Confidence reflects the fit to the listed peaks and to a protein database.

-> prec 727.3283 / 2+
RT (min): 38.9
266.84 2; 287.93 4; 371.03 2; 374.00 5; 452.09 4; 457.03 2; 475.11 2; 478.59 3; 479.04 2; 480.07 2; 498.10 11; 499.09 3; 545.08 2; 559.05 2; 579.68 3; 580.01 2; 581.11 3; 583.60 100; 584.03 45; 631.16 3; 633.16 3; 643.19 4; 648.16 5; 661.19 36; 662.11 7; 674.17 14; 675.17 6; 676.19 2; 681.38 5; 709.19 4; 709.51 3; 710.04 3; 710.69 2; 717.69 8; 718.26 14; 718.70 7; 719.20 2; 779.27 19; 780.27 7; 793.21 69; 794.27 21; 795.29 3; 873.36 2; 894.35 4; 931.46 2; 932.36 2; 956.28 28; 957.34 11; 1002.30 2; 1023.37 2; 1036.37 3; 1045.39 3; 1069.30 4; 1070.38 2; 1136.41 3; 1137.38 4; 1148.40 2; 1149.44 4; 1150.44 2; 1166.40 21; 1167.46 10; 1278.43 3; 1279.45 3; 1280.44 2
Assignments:
  287.93 b_3
  452.09 y_4
  478.59 y_8++
  498.10 b_5
  499.09 b_5 13C
  581.11 y_5
  583.60 y_10++
  633.16 a_6
  643.19 b_6-H2O
  648.16 y_11++
  661.19 b_6
  662.11 b_6 13C
  718.26 precursor-H2O++
  793.21 y_7
  794.27 y_7 13C
  873.36 b_8
  956.28 y_8
  957.34 y_8 13C
  1002.30 b_9
  1069.30 y_9
  1070.38 y_9 13C
  1148.40 y_10-H2O
  1149.44 y_10-NH3
  1150.44 y_10-NH3 13C
  1166.40 y_10
  1167.46 y_10 13C
  1278.43 y_11-NH3
  1279.45 b_12
  1280.44 b_12 13C
Matches:
- TGEPIYPDEGGYR - strong, 90%
Modified residues: none | Elemental formula: C64H92N16O23 | Monoisotopic mass: 1452.6521 Da | Precursor error: -6.9 ppm | Explained intensity: 68% | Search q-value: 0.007 | Stretches of unproven order: T1-G2, P7-D8, G10-Y12

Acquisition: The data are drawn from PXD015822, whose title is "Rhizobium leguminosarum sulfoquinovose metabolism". Sample source (organism): Rhizobium cf. leguminosarum. Recorded for this sample: material: whole cell lysate; treatment: sulfoquinovose. The sample was digested using trypsin. Peptides were fragmented with CID and the spectra were recorded on LTQ Orbitrap Elite. The fragment scans are low resolution (about ±0.5 m/z).